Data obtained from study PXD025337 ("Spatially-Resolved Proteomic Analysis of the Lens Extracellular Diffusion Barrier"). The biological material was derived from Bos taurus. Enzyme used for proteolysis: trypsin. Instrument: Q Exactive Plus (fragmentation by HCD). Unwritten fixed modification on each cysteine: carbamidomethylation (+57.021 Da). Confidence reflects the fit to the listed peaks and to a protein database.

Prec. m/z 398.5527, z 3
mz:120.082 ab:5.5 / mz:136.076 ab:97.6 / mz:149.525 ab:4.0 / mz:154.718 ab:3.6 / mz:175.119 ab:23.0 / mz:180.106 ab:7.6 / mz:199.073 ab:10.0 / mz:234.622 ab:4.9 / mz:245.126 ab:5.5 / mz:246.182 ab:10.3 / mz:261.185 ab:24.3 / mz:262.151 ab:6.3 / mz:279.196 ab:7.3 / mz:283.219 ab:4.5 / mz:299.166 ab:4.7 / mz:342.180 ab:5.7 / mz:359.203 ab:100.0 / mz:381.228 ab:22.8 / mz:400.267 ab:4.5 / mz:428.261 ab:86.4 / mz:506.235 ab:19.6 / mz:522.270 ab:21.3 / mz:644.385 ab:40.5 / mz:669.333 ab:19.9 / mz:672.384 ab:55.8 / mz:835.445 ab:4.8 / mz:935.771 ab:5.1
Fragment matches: 120.082 = Imm-F, 136.076 = Imm-Y, 175.119 = y1, 180.106 = y3^2+, 245.126 = y2-NH3, 262.151 = y2, 342.180 = y3-NH3, 359.203 = y3, 400.267 = a4, 428.261 = b4, 522.270 = y4, 644.385 = a6, 669.333 = y5, 672.384 = b6, 835.445 = b7
Peptide: RTLGPFYPSR
P(correct): 99%
PTMs: none
Formula: C55H84N16O14
Precursor error: +0.8 ppm
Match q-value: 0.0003
Species: Bos taurus
Measured neutral mass: 1192.636 Da